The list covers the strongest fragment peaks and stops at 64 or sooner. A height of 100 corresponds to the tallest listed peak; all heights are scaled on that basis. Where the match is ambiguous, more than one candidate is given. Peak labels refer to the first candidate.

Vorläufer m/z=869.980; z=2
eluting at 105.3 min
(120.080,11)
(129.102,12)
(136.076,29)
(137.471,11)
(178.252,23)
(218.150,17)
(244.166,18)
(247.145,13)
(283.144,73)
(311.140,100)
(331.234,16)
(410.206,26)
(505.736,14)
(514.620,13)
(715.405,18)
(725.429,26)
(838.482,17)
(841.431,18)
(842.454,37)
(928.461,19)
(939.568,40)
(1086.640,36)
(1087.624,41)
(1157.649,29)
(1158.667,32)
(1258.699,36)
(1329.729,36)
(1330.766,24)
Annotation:
y2 +AK 218.150
y3 +I 331.234
y7 725.429
y9 +TL 939.568
y10 +F 1086.640
y11 +A 1157.649
y12 +T 1258.699
y13 +A 1329.729
b2 +YF 311.140
b3 +V 410.206
y1-H2O 129.102
a2 283.144
int. FV 247.145
Imm-F 120.080
Imm-Y 136.076
Leading candidate: YFVATAFTLASHVIAK
Estimated confidence: 99%
Elemental formula: C84H127N19O21; Explained intensity: 64%; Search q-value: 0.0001; Residues the ladder does not order: Y1-F2, T8-L9, A10-V13, A15-K16

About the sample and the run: Conditions of this sample: organism: Saccharomyces cerevisiae. The proteins had been digested by trypsin. The technique used to fragment the peptides was HCD.